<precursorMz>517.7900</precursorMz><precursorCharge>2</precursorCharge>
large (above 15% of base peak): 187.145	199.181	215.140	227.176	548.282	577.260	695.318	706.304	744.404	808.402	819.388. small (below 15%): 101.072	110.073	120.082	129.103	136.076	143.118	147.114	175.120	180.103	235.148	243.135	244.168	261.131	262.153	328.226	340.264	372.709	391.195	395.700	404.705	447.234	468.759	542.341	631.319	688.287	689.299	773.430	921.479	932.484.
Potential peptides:
1. IILM(+15.99)TGGGTR | 99%
Modifications: oxidation on M4; Chemical formula: C43H79N13O14S; Theoretical neutral mass: 1033.5590 Da; Explained intensity: 34%; Bonds covered: 6 of 9; Observed mass: 1033.565 Da
Annotation: y1 +R (175.120); y5 (447.234); y6 +T (548.282); y7 +M(+15.99) (695.318); y8 +L (808.402); y8++ (404.705); y9 +I (921.479); b2 +II (227.176); b3 +L (340.264); y7-CH4SO (631.319); y8-CH4SO (744.404); y8-H2O++ (395.700); a2 (199.181)
Further peaks fit a co-eluting peptide: TLLEGEESR (2+), giving b2 (215.140); y2 (262.153); b3 (328.226); y3 (391.195); y5 (577.260); y6 (706.304); y7 (819.388)

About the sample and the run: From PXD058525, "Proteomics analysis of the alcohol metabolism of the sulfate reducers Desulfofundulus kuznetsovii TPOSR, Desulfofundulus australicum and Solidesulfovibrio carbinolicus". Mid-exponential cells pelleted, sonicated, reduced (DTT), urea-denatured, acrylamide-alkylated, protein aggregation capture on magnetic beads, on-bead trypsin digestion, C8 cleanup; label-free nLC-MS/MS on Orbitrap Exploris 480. Conditions of this sample: material: cells; genotype: wild type; treatment: electron donor: methanol; dose: 20 mM; medium: sulfate basal medium with cobalt and vitamin B12; time: mid-exponential phase. Protease for the digest: trypsin. Mass spectrometer: Orbitrap Exploris 480. Fragmentation method: HCD.